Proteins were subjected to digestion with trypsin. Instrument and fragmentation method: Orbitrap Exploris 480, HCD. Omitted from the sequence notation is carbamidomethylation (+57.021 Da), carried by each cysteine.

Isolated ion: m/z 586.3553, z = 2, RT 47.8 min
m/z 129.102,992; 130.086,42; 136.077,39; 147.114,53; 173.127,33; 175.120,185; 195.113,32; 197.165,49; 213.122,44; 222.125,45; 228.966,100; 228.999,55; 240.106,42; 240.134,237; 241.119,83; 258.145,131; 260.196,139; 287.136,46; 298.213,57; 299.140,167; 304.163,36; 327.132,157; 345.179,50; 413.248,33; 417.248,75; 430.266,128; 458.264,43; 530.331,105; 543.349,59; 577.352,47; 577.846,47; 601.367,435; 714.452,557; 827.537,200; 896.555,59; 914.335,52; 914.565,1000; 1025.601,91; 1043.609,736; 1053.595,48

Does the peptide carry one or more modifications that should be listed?
No reportable modification.

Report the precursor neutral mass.
That works out to 1170.696 Da: (m/z − 1.00728) × 2.

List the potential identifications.
KESIIALLER (secure, 99%)

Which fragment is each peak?
914.565,y_8
1043.609,y_9
714.452,y_6
601.367,y_5
240.134,b_2-18
827.537,y_7
175.120,y_1
258.145,b_2
430.266,a_4
530.331,y_4
1025.601,y_9-18
241.119,b_2-17
417.248,y_3
896.555,y_8-18
298.213,int IIA
345.179,b_3
577.846,precursor-17^2
577.352,precursor-18^2
287.136,y_2-17
458.264,b_4
304.163,y_2

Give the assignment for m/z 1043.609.
m/z 1043.609 is labelled y_9, which refers to the last 9 residues (ESIIALLER), charge 1+.

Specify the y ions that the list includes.
y1, y2, y3, y4, y5, y6, y7, y8 and y9.

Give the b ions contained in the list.
b2, b3 and b4.

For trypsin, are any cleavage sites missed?
No cut occurred after K1, so the count is 1.